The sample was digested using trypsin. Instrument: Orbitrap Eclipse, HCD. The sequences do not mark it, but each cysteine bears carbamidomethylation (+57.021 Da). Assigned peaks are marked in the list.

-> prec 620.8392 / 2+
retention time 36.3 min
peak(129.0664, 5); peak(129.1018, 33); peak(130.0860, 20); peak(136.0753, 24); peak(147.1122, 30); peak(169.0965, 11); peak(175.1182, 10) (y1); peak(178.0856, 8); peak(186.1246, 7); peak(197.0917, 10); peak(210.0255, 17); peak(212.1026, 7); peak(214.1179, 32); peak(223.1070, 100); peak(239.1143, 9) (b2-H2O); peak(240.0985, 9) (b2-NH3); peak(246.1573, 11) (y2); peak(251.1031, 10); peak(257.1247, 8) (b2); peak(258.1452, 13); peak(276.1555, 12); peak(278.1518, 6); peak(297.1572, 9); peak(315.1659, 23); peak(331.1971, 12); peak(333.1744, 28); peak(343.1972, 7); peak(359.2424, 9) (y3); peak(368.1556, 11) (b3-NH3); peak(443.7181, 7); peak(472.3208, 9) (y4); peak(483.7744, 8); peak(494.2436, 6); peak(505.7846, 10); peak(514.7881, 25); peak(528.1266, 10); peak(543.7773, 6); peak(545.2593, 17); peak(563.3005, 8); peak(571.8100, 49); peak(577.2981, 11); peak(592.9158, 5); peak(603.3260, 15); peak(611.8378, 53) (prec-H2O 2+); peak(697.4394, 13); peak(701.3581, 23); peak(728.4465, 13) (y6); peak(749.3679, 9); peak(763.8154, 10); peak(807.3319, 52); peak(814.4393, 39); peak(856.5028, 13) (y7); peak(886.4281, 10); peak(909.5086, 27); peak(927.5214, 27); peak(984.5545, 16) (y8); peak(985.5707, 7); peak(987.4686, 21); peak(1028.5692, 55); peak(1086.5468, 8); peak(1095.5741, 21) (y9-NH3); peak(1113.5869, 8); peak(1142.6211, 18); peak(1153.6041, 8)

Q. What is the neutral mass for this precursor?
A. The neutral mass is 1239.664 Da, from (m/z − 1.00728) × 2.

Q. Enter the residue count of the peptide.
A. 10 residues.

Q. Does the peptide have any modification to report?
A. None.

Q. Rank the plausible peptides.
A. QQQQQQLLAR
Reliability: 99%
Lower-ranked matches: none in contention

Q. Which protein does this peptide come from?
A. Golgi integral membrane protein 4 (Golim4, G3HQ97), residues 441 to 450.

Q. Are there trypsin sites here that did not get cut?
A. No missed sites.

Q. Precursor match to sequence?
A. theoretical_mz=620.8415; error=-3.7 ppm.

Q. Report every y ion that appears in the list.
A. y1, y2, y3, y4, y6, y7 and y8.